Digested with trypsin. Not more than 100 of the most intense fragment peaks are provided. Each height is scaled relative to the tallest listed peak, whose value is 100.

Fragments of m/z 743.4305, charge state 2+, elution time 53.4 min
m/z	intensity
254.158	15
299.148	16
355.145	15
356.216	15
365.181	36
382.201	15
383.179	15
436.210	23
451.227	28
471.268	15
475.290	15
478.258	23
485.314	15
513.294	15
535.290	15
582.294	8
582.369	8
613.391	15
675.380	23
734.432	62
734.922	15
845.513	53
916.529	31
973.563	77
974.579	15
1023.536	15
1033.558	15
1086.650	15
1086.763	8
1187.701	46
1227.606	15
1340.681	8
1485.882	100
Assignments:
| m/z | ion |
|---|---|
| 475.290 | y4 |
| 675.380 | y6 |
| 845.513 | y8 |
| 916.529 | y9 |
| 973.563 | y10 |
| 1086.650 | y11 |
| 1187.701 | y12 |
| 513.294 | b5 |
| 382.201 | b4-H2O |
| 383.179 | b4-NH3 |
| 485.314 | a5 |
| 734.432 | precursor-H2O²⁺ |
| 734.922 | precursor-NH3²⁺ |
| 974.579 | y10 13C |
Call: QGLTLGAGLSLTQVK
Conf.: confident
Could also be: none close
Mods: none
Formula: C65H116N18O21
Theoretical neutral mass: 1484.8562 Da
Cleavages seen: 7 of 14
Neutral mass: 1484.846 Da